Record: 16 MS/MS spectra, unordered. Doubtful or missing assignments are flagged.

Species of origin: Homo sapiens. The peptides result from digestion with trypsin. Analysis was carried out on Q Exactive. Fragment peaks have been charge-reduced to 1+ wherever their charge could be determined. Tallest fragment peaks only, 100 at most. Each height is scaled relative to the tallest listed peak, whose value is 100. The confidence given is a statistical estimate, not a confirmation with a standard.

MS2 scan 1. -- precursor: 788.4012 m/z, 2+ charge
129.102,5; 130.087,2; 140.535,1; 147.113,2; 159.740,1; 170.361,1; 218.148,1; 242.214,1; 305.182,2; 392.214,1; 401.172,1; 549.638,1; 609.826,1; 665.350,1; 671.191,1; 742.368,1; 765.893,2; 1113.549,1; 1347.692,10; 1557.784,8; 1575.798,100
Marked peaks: 129.102 = y1-H2O | 130.087 = y1-NH3 | 147.113 = y1 | 218.148 = y2 | 305.182 = y3 | 392.214 = y4 | 609.826 = y11^2 | 665.350 = y12-H2O^2 | 742.368 = b6 | 1113.549 = b9 | 1347.692 = y12 | 1575.798 = prec
Call: LDELRDEGK[Carbamidomethyl]ASSAK
Probability correct: 40%
Could also be: LDELRDE[Carbamidomethyl]GKASSAK (30%)

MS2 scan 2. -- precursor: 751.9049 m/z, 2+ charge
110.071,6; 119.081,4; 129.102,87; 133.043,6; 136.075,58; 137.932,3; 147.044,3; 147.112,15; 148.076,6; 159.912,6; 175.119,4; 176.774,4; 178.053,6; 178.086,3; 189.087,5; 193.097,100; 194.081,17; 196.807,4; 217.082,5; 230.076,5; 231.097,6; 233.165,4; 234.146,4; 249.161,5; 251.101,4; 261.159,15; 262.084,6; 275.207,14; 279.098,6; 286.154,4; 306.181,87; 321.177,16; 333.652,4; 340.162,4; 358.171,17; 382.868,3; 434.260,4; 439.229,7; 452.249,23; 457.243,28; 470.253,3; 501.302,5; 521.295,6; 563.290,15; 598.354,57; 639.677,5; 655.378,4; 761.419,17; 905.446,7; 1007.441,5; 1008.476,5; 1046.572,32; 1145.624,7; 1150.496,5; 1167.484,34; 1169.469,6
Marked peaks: 129.102 = y1-H2O | 136.075 = immonium Y | 147.112 = y1 | 230.076 = b2 | 275.207 = y2 | 340.162 = b3-H2O | 358.171 = b3 | 439.229 = b4-H2O | 452.249 = internal PPEK | 457.243 = b4 | 501.302 = y4 | 598.354 = y5 | 761.419 = y6 | 905.446 = b7 | 1046.572 = y8 | 1145.624 = y9
Call: GD[Carbamidomethyl]KVWVYPPEKK
Probability correct: 35%
Could also be: [Carbamidomethyl]-GDKVWVYPPEKK (35%)

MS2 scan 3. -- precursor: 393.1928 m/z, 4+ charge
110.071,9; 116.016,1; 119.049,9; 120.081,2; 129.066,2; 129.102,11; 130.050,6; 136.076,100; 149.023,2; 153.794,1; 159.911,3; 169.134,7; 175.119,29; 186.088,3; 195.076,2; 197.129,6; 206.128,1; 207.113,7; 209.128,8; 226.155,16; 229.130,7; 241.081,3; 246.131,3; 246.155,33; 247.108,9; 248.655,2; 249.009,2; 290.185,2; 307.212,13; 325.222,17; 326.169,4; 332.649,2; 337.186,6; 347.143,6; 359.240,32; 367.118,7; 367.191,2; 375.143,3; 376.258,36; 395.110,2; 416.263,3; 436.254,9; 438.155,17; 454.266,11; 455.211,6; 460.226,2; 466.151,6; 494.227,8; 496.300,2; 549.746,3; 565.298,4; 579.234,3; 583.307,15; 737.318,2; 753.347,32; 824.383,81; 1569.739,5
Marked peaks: 110.071 = immonium H | 136.076 = immonium Y | 169.134 = internal PV-CO | 175.119 = y1 | 197.129 = internal PV | 209.128 = b2-NH3 | 226.155 = b2 | 229.130 = y2-NH3 | 246.155 = y2 | 248.655 = y4^2 | 307.212 = b3-H2O | 325.222 = b3 | 326.169 = internal PVE | 359.240 = y3 | 395.110 = internal N[Ammonia-loss]C[Carbamidomethyl]H | 436.254 = b4-H2O | 454.266 = b4 | 455.211 = internal PVEE | 466.151 = internal AN[Ammonia-loss]C[Carbamidomethyl]H | 494.227 = y8^2 | 496.300 = y4 | 549.746 = y9-H2O^2 | 565.298 = b5-H2O | 583.307 = b5 | 753.347 = y6 | 824.383 = y7 | 1569.739 = prec
Call: KPVEEYAN[Ammonia-loss]C[Carbamidomethyl]HLAR
Probability correct: 75%

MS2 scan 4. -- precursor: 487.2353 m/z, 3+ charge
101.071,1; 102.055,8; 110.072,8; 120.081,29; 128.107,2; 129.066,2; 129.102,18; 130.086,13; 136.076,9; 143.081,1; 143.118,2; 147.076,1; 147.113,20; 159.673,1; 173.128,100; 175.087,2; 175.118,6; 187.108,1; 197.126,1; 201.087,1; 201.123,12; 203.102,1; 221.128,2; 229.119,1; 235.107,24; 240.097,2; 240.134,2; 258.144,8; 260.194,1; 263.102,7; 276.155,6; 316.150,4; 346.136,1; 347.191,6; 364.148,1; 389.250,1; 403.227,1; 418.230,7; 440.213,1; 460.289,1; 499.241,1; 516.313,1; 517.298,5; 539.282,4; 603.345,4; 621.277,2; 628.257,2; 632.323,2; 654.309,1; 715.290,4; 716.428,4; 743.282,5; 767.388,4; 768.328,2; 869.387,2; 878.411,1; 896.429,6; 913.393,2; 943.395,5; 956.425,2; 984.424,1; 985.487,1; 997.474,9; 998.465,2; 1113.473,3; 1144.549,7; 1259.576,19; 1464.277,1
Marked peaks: 102.055 = immonium E | 120.081 = immonium F | 129.102 = y1-H2O | 130.086 = y1-NH3 | 143.081 = internal AA | 147.113 = y1 | 173.128 = a2 | 201.087 = internal AE | 201.123 = b2 | 229.119 = internal LD | 235.107 = internal DF-CO | 258.144 = y2-H2O | 263.102 = internal DF | 276.155 = y2 | 316.150 = b3 | 347.191 = y3 | 364.148 = internal DFT | 418.230 = y4 | 440.213 = y8-NH3^2 | 499.241 = y9^2 | 517.298 = y5 | 621.277 = y11-H2O^2 | 654.309 = y6 | 767.388 = y7 | 878.411 = y8-H2O | 896.429 = y8 | 943.395 = b8 | 997.474 = y9 | 1144.549 = y10 | 1259.576 = y11
Call: SLDFTELDVAAEK + a sodium ion in place of a proton (+21.982 Da) (site open)
Probability correct: 90%
From protein: Angiotensinogen (AGT, P01019); Position in protein: 229-241

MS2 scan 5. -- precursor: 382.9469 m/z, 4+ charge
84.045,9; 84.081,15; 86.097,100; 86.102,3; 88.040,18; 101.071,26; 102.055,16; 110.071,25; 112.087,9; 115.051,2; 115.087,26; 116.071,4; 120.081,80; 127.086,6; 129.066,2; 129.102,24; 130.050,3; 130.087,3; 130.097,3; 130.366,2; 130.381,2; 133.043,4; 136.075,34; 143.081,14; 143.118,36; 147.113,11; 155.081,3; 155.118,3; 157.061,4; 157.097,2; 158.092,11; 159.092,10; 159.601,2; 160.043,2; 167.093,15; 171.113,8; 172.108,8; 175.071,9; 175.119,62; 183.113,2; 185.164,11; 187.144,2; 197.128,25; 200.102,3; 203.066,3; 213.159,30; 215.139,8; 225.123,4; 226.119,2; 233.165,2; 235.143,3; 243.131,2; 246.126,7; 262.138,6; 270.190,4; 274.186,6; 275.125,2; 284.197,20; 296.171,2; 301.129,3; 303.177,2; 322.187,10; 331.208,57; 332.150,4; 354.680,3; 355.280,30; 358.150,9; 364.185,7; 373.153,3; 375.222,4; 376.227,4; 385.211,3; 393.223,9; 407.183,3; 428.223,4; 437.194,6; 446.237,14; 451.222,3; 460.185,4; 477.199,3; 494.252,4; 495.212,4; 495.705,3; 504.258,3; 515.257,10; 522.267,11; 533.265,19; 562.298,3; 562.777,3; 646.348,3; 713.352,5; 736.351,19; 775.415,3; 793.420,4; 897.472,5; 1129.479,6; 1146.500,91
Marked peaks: 86.097 = immonium L/I | 88.040 = immonium D | 110.071 = immonium H | 112.087 = immonium R-NH3 | 115.087 = a2 | 120.081 = immonium F | 129.102 = internal GV-CO | 136.075 = immonium Y | 143.081 = b2 | 143.118 = internal AV-CO | 157.097 = internal GV | 158.092 = y1-NH3 | 171.113 = internal AV | 175.071 = internal SD-CO | 175.119 = y1 | 203.066 = internal SD | 274.186 = y2 | 301.129 = internal YH | 331.208 = y3 | 428.223 = y4-H2O | 446.237 = y4 | 494.252 = y8^2 | 495.212 = internal YHH[Carbamidomethyl] | 515.257 = y5-H2O | 533.265 = y5 | 562.777 = y9^2 | 646.348 = y6 | 736.351 = b6 | 775.415 = y7-H2O | 793.420 = y7
Call: AAVYHH[Carbamidomethyl]FISDGVR
Probability correct: 60%
Could also be: [Carbamidomethyl]-AAVYHHFISDGVR (10%); AAVYH[Carbamidomethyl]HFISDGVR (5%)

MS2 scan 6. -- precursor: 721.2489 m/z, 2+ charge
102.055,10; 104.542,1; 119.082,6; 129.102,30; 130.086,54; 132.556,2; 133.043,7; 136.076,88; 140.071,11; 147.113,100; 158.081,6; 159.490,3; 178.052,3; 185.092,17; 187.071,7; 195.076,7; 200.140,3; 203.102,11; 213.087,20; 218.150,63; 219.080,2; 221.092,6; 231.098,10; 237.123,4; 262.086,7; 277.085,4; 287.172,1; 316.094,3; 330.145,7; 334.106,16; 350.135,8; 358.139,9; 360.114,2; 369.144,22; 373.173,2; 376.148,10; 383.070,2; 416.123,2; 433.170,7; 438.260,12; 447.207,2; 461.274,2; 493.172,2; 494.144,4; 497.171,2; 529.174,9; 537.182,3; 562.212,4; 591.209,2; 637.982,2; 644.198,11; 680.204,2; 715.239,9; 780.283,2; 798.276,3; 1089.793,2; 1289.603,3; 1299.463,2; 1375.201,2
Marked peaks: 102.055 = a1 | 129.102 = y1-H2O | 130.086 = y1-NH3 | 133.043 = immonium C(cam) | 136.076 = immonium Y | 147.113 = y1 | 187.071 = internal GE | 200.140 = y2-H2O | 203.102 = a2 | 213.087 = b2-H2O | 218.150 = y2 | 219.080 = internal M[Oxidation]A | 221.092 = internal YG | 231.098 = b2 | 277.085 = internal EM[Oxidation] | 316.094 = internal GEM[Oxidation]-H2O | 334.106 = internal GEM[Oxidation] | 350.135 = internal YGE | 369.144 = y3 | 376.148 = b3-H2O | 383.070 = internal C[Carbamidomethyl]C[Trioxidation]A | 433.170 = b4-H2O | 497.171 = internal YGEM[Oxidation] | 529.174 = y4 | 562.212 = b5-H2O | 644.198 = y5 | 715.239 = y6 | 780.283 = b7-H2O | 798.276 = y7-CH4SO
Call: ETYGEM[Oxidation]ADC[Carbamidomethyl]C[Trioxidation]AK
Probability correct: 90%
Monoisotopic mass: 1440.4843 Da; From protein: Albumin (ALB, P02768); Position in protein: 106-117

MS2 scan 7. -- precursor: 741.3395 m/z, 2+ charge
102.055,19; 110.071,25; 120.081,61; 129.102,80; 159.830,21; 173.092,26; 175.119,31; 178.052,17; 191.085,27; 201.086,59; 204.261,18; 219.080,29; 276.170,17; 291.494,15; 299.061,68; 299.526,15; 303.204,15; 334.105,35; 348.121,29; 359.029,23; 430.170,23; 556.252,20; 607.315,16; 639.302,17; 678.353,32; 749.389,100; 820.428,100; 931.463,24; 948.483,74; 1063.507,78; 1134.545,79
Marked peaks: 102.055 = immonium E | 173.092 = a2 | 175.119 = y1 | 191.085 = internal M[Oxidation]A-CO | 201.086 = b2 | 219.080 = internal M[Oxidation]A | 276.170 = y2 | 334.105 = internal M[Oxidation]AD | 348.121 = b3 | 607.315 = y4 | 678.353 = y5 | 749.389 = y6 | 820.428 = y7 | 931.463 = y8-NH3 | 948.483 = y8 | 1063.507 = y9 | 1134.545 = y10
Call: AEM[Oxidation]ADQAAAW[Dioxidation]LTR
Probability correct: 85%
Monoisotopic mass: 1480.6616 Da; From protein: Complement C4-B (C4B, P0C0L5); Position in protein: 1279-1291

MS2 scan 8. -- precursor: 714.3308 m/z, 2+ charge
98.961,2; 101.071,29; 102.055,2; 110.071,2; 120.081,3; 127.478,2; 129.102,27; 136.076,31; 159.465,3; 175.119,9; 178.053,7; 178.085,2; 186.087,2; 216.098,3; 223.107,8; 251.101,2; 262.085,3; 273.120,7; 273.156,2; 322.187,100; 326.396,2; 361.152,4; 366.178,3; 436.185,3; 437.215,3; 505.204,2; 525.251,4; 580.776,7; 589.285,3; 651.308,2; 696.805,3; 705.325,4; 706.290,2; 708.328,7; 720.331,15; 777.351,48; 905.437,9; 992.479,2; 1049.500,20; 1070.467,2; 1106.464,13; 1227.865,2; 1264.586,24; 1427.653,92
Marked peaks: 101.071 = immonium Q | 102.055 = immonium E | 120.081 = immonium F | 136.076 = immonium Y | 175.119 = y1 | 186.087 = internal QG | 216.098 = internal SQ | 223.107 = a2 | 251.101 = b2 | 273.120 = internal SQG | 273.156 = internal GSK | 322.187 = y2 | 361.152 = b3-H2O | 436.185 = b4 | 437.215 = y3 | 505.204 = b5-H2O | 525.251 = y10^2 | 580.776 = y11-NH3^2 | 589.285 = y11^2 | 651.308 = b6 | 705.325 = prec-H2O^2 | 708.328 = b7 | 720.331 = y6 | 777.351 = y7 | 905.437 = y8 | 992.479 = y9 | 1049.500 = y10 | 1106.464 = b11 | 1264.586 = y12 | 1427.653 = prec
Call: YSQGSKGPGEDFR
Probability correct: 99%
Monoisotopic mass: 1426.6477 Da; From protein: Prostaglandin-H2 D-isomerase (PTGDS, P41222); Position in protein: 132-144

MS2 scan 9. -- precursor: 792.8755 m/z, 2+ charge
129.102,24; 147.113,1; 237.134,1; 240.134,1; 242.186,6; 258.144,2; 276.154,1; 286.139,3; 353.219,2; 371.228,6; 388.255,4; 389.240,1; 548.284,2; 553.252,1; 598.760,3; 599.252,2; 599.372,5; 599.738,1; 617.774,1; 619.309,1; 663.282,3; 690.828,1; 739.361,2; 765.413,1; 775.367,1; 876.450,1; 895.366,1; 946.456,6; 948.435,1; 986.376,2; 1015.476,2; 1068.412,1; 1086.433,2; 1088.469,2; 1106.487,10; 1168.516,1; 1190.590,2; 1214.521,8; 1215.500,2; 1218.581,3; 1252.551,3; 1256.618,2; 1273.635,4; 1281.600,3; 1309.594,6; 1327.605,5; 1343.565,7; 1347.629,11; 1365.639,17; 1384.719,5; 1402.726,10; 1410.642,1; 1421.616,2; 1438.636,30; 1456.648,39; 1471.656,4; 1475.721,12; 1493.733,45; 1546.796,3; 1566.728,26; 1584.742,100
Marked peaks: 129.102 = y1-H2O | 147.113 = y1 | 242.186 = b2 | 258.144 = y2-H2O | 276.154 = y2 | 353.219 = b3-H2O | 371.228 = b3 | 389.240 = y3 | 598.760 = b9^2 | 599.252 = y9-NH3^2 | 599.372 = y5 | 663.282 = y10-H2O^2 | 876.450 = y7-H2O | 986.376 = b7 | 1214.521 = y9 | 1281.600 = a10 | 1309.594 = b10 | 1343.565 = y10 | 1410.642 = a11 | 1421.616 = b11-NH3 | 1438.636 = b11 | 1471.656 = y11 | 1584.742 = prec
Call: LKEC[Carbamidomethyl]C[Carbamidomethyl]EKPLLEK with a calcium ion in place of two protons (+37.947 Da); the site is not settled
Probability correct: 90%
From protein: Albumin (ALB, P02768); Position in protein: 299-310

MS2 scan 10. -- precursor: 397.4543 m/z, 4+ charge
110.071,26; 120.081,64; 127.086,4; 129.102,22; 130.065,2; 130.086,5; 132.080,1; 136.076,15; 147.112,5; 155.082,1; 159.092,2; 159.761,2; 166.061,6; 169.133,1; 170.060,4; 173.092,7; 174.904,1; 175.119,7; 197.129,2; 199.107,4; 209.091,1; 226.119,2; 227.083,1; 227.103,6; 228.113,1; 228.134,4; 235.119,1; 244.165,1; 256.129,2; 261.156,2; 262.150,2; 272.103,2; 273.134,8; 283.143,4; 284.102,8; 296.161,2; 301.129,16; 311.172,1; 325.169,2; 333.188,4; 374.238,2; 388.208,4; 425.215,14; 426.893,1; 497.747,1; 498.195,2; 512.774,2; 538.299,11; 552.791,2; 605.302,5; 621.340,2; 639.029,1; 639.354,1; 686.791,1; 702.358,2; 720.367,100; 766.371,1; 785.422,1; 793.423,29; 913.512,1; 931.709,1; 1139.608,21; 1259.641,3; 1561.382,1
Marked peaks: 110.071 = immonium H | 120.081 = immonium F | 129.102 = y1-H2O | 130.086 = y1-NH3 | 136.076 = immonium Y | 147.112 = y1 | 199.107 = internal PE-CO | 209.091 = internal PE-H2O | 227.103 = internal PE | 228.134 = internal LN | 235.119 = internal HP | 261.156 = y2 | 273.134 = b4^2 | 283.143 = a2 | 301.129 = internal YH | 374.238 = y3 | 512.774 = y9-H2O^2 | 639.354 = y6-NH3 | 720.367 = y12^2 | 785.422 = y7 | 913.512 = y8 | 1139.608 = y10 | 1259.641 = y11-NH3
Call: FYHPEKED[Dehydrated]GKLNK
Probability correct: 65%
Could also be: FYHPEKE[Dehydrated]DGKLNK (10%); FYHPE[Dehydrated]KEDGKLNK (5%)
From protein: Complement C3 (C3, P01024); Position in protein: 1492-1504

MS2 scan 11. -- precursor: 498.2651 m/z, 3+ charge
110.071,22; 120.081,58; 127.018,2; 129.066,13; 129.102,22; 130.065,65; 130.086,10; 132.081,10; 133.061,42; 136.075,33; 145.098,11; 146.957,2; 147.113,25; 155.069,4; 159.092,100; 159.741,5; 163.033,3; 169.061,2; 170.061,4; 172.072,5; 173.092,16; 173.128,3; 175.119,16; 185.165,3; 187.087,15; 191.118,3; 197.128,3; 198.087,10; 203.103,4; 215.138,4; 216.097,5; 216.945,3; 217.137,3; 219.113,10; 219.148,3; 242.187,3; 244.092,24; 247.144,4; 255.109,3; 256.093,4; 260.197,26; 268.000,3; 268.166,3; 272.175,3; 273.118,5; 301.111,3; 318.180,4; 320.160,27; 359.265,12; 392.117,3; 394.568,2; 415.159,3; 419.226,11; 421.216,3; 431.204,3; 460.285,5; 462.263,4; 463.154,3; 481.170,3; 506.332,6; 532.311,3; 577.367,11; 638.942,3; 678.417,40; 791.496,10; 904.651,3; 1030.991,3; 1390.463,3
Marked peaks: 120.081 = immonium F | 129.102 = y1-H2O | 130.086 = y1-NH3 | 145.098 = internal TA-CO | 147.113 = y1 | 159.092 = immonium W | 172.072 = internal GN | 173.092 = internal TA | 191.118 = internal AF-CO | 197.128 = internal LT-H2O | 215.138 = internal LT | 216.097 = a2 | 219.113 = internal AF | 219.148 = internal FV-CO | 242.187 = y2-H2O | 244.092 = b2 | 247.144 = internal FV | 260.197 = y2 | 273.118 = a3 | 301.111 = b3 | 318.180 = internal AFV | 320.160 = internal TAF | 359.265 = y3 | 415.159 = b4 | 419.226 = internal TAFV | 506.332 = y4 | 577.367 = y5 | 678.417 = y6 | 791.496 = y7
Call: N[Deamidated]QGNTWLTAFVLK
Probability correct: 70%
Could also be: NQ[Deamidated]GNTWLTAFVLK (25%)

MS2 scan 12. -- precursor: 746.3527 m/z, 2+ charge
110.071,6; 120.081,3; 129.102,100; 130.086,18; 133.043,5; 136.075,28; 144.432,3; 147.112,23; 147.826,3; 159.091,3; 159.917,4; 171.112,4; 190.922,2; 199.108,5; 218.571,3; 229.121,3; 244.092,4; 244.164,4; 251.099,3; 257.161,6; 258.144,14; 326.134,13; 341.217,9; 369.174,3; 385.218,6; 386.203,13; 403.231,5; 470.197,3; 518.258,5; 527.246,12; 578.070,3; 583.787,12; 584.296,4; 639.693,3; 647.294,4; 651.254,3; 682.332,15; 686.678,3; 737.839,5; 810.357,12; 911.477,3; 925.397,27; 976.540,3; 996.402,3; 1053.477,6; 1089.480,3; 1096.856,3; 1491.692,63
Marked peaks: 129.102 = y1-H2O | 130.086 = y1-NH3 | 136.075 = immonium Y | 147.112 = y1 | 229.121 = b2 | 244.092 = internal DQ | 257.161 = y2-H2O | 258.144 = y2-NH3 | 326.134 = b3 | 385.218 = y3-H2O | 386.203 = y3-NH3 | 403.231 = y3 | 518.258 = y4 | 527.246 = y8^2 | 583.787 = y9^2 | 647.294 = y5 | 682.332 = b6 | 737.839 = prec-NH3^2 | 810.357 = y6 | 925.397 = y7 | 1053.477 = y8 | 1089.480 = b9 | 1491.692 = prec
Call: EVD[Dehydrated]LKDYEDQQK
Probability correct: 85%
Could also be: E[Dehydrated]VDLKDYEDQQK (5%)
Monoisotopic mass: 1490.6889 Da; From protein: Fibrinogen alpha chain (FGA, P02671); Position in protein: 191-202

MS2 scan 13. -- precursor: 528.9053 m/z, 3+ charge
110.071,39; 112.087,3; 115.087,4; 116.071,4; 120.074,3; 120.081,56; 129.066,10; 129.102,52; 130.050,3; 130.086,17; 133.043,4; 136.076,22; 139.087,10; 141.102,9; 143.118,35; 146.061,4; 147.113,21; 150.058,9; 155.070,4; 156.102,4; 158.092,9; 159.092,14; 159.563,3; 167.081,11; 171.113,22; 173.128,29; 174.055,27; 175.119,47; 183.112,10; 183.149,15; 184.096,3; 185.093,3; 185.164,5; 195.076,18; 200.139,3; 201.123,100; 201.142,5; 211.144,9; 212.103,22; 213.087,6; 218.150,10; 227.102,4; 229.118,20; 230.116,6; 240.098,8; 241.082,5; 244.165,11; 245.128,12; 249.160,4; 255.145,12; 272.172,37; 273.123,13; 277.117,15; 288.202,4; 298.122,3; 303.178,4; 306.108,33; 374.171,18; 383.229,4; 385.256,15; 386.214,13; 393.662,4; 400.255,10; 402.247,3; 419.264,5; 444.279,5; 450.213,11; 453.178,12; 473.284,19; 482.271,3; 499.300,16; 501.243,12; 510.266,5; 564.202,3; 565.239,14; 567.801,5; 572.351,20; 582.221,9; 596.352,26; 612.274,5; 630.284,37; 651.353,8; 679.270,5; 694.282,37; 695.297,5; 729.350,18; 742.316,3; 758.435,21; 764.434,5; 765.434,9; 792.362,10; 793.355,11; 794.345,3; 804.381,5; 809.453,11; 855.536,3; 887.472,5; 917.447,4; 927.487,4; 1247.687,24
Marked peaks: 112.087 = immonium R-NH3 | 120.081 = immonium F | 158.092 = y1-NH3 | 159.092 = immonium W | 175.119 = y1 | 303.178 = y2 | 306.108 = b2 | 374.171 = internal FEP | 386.214 = y3-CH4SO | 450.213 = y3 | 453.178 = b3 | 501.243 = y4-CH4SO | 564.202 = b4-H2O | 565.239 = y4 | 582.221 = b4 | 630.284 = y5-CH4SO | 679.270 = b5 | 694.282 = y5 | 729.350 = y6-CH4SO | 792.362 = b6 | 793.355 = y6
Call: SW[Dioxidation]FEPLVEDM[Oxidation]QR
Probability correct: 90%
Monoisotopic mass: 1583.6926 Da; From protein: Apolipoprotein E (APOE, P02649); Position in protein: 281-292

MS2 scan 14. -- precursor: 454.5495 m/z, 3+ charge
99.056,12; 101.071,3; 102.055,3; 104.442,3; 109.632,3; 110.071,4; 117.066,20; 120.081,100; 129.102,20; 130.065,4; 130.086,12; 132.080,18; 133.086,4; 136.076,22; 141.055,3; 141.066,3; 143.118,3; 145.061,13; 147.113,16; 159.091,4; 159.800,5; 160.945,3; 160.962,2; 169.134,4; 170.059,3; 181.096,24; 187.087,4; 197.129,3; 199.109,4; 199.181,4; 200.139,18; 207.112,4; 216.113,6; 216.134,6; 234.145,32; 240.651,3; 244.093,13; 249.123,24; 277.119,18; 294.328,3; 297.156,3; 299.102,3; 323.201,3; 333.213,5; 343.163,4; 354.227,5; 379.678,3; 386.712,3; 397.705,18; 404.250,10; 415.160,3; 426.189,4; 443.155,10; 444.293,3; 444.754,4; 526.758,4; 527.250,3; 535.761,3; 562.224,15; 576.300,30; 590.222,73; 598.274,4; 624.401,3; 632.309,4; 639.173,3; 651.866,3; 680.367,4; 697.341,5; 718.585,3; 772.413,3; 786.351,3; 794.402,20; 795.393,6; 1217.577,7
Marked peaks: 117.066 = a2 | 120.081 = immonium F | 129.102 = y1-H2O | 130.086 = y1-NH3 | 145.061 = b2 | 147.113 = y1 | 169.134 = internal PV-CO | 197.129 = internal PV | 216.134 = y2-H2O | 234.145 = y2 | 244.093 = internal GDA | 299.102 = internal FE[Cation:Na] | 333.213 = y3 | 343.163 = internal VGDA | 386.712 = y8^2 | 404.250 = y4 | 415.160 = a4 | 443.155 = b4 | 526.758 = y10-H2O^2 | 527.250 = y10-NH3^2 | 535.761 = y10^2 | 562.224 = a5 | 576.300 = y6 | 590.222 = b5 | 772.413 = y8 | 786.351 = b7 | 1217.577 = y11
Call: GSFEFPVGDAVSK with a sodium ion in place of a proton (+21.982 Da); the site is not settled
Probability correct: 90%

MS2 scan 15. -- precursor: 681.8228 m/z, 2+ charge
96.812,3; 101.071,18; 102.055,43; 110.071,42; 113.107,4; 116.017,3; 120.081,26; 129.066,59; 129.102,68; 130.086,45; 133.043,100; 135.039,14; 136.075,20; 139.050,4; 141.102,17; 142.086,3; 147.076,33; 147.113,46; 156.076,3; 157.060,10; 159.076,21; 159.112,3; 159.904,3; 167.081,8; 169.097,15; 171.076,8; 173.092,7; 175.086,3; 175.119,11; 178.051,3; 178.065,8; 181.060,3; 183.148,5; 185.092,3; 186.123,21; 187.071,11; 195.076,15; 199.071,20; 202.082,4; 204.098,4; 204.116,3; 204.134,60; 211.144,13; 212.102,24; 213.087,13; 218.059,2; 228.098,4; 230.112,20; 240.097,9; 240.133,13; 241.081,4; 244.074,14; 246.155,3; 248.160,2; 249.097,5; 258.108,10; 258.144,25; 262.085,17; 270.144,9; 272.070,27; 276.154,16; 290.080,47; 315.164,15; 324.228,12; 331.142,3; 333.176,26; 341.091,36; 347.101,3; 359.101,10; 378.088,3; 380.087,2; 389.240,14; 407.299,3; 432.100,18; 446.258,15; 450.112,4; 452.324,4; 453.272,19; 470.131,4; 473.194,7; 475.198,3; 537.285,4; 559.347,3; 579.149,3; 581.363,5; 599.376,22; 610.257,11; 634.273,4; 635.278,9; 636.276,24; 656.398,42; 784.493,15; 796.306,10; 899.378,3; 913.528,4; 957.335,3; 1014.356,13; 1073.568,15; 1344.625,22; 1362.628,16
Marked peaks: 102.055 = a1 | 129.102 = y1-H2O | 130.086 = y1-NH3 | 133.043 = immonium C(cam) | 147.113 = y1 | 262.085 = a2 | 272.070 = b2-H2O | 290.080 = b2 | 315.164 = y2-H2O | 324.228 = internal PLL | 333.176 = y2 | 432.100 = b3-H2O | 446.258 = y3 | 450.112 = b3 | 452.324 = internal KPLL | 537.285 = y8^2 | 559.347 = y4 | 579.149 = b4 | 656.398 = y5 | 784.493 = y6 | 899.378 = b7-H2O | 913.528 = y7 | 1073.568 = y8 | 1362.628 = prec
Call: EC[Carbamidomethyl]C[Carbamidomethyl]EKPLLE[Carbamidomethyl]K
Probability correct: 65%
Could also be: EC[Carbamidomethyl]C[Carbamidomethyl]EK[Carbamidomethyl]PLLEK (5%)

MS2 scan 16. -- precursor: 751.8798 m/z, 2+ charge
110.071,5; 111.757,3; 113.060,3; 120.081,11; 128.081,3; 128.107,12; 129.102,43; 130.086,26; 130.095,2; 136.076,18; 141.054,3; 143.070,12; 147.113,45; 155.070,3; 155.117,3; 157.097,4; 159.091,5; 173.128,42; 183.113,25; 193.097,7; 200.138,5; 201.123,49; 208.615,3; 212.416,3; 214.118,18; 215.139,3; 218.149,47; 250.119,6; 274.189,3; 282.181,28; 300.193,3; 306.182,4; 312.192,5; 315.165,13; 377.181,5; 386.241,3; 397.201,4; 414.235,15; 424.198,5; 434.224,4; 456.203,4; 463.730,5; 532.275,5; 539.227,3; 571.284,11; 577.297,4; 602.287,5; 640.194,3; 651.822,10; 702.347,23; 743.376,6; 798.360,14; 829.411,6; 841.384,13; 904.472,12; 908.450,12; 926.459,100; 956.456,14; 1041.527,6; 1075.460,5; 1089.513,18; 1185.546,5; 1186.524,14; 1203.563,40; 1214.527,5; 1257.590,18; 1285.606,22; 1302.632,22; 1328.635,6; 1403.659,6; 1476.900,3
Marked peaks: 129.102 = y1-H2O | 130.086 = y1-NH3 | 136.076 = immonium Y | 147.113 = y1 | 173.128 = a2 | 183.113 = b2-H2O | 200.138 = y2-H2O | 201.123 = b2 | 214.118 = internal VN | 218.149 = y2 | 282.181 = b3-H2O | 300.193 = b3 | 315.165 = internal TVN | 377.181 = internal VNY | 386.241 = a4 | 414.235 = b4 | 456.203 = y4 | 463.730 = y8^2 | 577.297 = b5 | 602.287 = y10^2 | 651.822 = y11^2 | 702.347 = y12^2 | 829.411 = y7 | 908.450 = y8-H2O | 926.459 = y8 | 1089.513 = y9 | 1185.546 = y10-H2O | 1203.563 = y10 | 1285.606 = b11 | 1302.632 = y11
Call: VTVNYPPYISEAK plus a sodium ion in place of a proton (+21.982 Da), site not determined
Probability correct: 90%
From protein: Neurotrimin (NTM, Q9P121); Position in protein: 217-229